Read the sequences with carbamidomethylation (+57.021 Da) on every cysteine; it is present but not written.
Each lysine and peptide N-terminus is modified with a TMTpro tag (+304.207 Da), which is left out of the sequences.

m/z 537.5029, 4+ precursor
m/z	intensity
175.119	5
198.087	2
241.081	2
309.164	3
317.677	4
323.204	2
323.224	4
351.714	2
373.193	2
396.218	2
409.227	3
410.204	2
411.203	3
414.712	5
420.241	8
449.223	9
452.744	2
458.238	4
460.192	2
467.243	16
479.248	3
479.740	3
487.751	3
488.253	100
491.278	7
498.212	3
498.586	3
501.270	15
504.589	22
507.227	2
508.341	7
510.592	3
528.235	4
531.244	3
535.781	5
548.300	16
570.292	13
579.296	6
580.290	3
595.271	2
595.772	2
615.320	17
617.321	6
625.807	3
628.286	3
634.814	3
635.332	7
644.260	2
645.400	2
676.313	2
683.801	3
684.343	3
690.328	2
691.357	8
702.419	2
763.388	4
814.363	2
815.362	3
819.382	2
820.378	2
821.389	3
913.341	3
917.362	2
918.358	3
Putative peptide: DAGSQES[Phospho]SPSN[Deamidated]GHGK
P(correct): 70%
Close rivals: anything else (30%)
Precursor neutral mass: 2145.982 Da
What each peak is:
y3++ 323.20
y4++ 351.71
y5++ 409.23
b1 420.24
y6++ 452.74
b2 491.28
y7++ 501.27
y2 508.34
y8-H2O++ 535.78
b3 548.30
y9-H3PO4++ 579.30
b4-H2O 617.32
y9++ 628.29
b4 635.33
y3 645.40
y10-H2O++ 683.80
y4 702.42
b5 763.39

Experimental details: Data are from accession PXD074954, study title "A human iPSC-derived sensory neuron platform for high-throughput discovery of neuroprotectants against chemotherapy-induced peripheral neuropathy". Sample species: Homo sapiens. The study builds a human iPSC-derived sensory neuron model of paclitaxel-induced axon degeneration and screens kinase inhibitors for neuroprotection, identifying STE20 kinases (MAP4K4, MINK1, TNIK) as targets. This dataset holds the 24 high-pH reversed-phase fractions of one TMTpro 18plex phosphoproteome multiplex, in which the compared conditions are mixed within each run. Conditions of this sample: run type: fraction series; extract: Fe-NTA phosphopeptide enrichment; fraction: 19. Peptides were generated by digestion with trypsin. Instrument: Orbitrap Ascend; fragmentation: HCD.